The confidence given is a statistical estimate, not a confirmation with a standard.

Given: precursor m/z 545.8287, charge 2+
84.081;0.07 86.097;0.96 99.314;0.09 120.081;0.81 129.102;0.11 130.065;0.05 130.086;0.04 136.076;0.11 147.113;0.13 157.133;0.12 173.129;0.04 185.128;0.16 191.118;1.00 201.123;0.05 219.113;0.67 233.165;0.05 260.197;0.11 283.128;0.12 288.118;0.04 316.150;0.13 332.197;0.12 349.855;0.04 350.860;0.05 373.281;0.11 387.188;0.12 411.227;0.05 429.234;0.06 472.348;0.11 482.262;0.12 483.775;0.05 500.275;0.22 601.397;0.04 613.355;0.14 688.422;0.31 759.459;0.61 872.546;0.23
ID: AFIASEVLIK
Est. probability: 0.99
Other candidates: none
Formula: C52H87N11O14; Theoretical neutral mass: 1089.6434 Da; Matched intensity: 84%; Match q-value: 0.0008; Source protein: Large ribosomal subunit protein uL1A (RPL1A, P0CX43); Precursor neutral mass: 1089.643 Da; Order not fixed by the main ion series: A1-F2
Matched peaks: 84.08 -> K-17 immonium, 86.10 -> L/I immonium, 120.08 -> F immonium, 129.10 -> y1-18, 130.09 -> y1-17, 147.11 -> y1, 157.13 -> int(IA-28), 185.13 -> int(IA), 191.12 -> a2, 219.11 -> b2, 260.20 -> y2, 288.12 -> int(ASE), 316.15 -> int(SEV), 332.20 -> b3, 373.28 -> y3, 387.19 -> int(ASEV), 429.23 -> int(SEVL), 472.35 -> y4, 601.40 -> y5, 688.42 -> y6, 759.46 -> y7, 872.55 -> y8

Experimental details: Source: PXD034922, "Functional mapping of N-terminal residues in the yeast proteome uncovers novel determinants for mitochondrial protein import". The sample is from Saccharomyces cerevisiae. Experimental condition: strain: BY4741; material: cells; genotype: ARD1-protein A tagged; treatment: bait Ard1p (NatA); extract: IgG affinity purification of translating ribosomes (sel-TRAP). The peptides come from proteins digested with trypsin. Mass spectrometer Q Exactive, fragmentation HCD.